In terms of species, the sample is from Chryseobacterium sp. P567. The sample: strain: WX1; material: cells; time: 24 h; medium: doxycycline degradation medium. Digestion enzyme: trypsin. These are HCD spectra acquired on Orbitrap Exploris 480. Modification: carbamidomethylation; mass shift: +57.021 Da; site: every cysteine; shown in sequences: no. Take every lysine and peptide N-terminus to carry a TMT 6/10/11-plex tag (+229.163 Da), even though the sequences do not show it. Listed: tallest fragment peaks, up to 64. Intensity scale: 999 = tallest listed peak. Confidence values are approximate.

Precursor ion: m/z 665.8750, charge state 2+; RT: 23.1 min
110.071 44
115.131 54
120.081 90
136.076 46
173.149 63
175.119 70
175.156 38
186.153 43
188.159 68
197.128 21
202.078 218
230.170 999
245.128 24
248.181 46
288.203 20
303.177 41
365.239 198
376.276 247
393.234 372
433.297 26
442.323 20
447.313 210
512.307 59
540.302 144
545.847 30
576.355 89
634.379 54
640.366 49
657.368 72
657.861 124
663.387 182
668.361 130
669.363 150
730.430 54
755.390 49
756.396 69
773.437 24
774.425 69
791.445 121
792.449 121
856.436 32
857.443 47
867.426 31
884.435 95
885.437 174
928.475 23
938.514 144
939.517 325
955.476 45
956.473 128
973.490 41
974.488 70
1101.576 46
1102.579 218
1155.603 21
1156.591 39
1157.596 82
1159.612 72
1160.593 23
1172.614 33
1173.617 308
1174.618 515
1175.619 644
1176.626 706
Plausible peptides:
  YFQSEAK	very strong, 99%
Modifications: only the fixed ones
Backbone bonds with an ion: 6 of 6
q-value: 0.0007
Measured neutral mass: 1329.735 Da
Peak assignments:
110.071 44 unknown
115.131 54 unknown
120.081 90 imm. F
136.076 46 imm. Y
173.149 63 unknown
175.119 70 unknown
175.156 38 unknown
186.153 43 unknown
188.159 68 unknown
197.128 21 unknown
202.078 218 unknown
230.170 999 tag ion
245.128 24 unknown
248.181 46 unknown
288.203 20 unknown
303.177 41 unknown
365.239 198 a1
376.276 247 y1
393.234 372 b1
433.297 26 unknown
442.323 20 unknown
447.313 210 y2
512.307 59 a2
540.302 144 b2
545.847 30 unknown
576.355 89 y3
634.379 54 unknown
640.366 49 a3
657.368 72 unknown
657.861 124 unknown
663.387 182 y4
668.361 130 b3
669.363 150 unknown
730.430 54 unknown
755.390 49 b4
756.396 69 unknown
773.437 24 y5-H2O
774.425 69 y5-NH3
791.445 121 y5
792.449 121 y5 M+1
856.436 32 a5
857.443 47 unknown
867.426 31 unknown
884.435 95 b5
885.437 174 unknown
928.475 23 unknown
938.514 144 y6
939.517 325 unknown
955.476 45 b6
956.473 128 unknown
973.490 41 unknown
974.488 70 unknown
1101.576 46 unknown
1102.579 218 unknown
1155.603 21 unknown
1156.591 39 unknown
1157.596 82 unknown
1159.612 72 unknown
1160.593 23 unknown
1172.614 33 unknown
1173.617 308 unknown
1174.618 515 unknown
1175.619 644 unknown
1176.626 706 unknown